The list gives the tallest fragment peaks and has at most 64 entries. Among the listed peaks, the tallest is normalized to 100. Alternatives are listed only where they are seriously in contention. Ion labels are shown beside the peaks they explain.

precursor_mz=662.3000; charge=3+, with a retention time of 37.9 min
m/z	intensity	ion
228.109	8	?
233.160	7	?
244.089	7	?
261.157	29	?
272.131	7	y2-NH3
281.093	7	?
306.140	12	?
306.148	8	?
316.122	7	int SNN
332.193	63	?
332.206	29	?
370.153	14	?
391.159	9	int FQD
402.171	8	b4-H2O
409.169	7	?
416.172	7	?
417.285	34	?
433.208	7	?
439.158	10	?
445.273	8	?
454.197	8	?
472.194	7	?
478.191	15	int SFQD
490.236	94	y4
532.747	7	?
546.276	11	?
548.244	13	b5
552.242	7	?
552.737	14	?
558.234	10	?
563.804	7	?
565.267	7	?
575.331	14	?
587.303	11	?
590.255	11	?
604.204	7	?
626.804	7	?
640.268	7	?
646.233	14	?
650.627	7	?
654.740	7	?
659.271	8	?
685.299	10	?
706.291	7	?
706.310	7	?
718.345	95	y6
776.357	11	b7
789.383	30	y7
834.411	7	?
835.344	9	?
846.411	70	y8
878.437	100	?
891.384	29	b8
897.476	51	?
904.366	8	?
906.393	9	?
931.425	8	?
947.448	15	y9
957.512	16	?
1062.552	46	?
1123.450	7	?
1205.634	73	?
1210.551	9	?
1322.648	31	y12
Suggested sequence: NASFQDIDFTGADISNNR
Est. probability: 99%
Modified residues: none
Molecular formula: C83H125N25O32
Calculated mass: 1983.8922 Da
Error: -7.1 ppm
Matched intensity: 35%
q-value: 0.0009
Species: Caulobacter vibrioides
Observed mass: 1983.878 Da

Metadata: The sample was obtained from Caulobacter vibrioides NA1000. Recorded for this sample: strain: NA1000; medium: PYE. Protein cleavage by trypsin. Measurements were performed with timsTOF Pro as the instrument.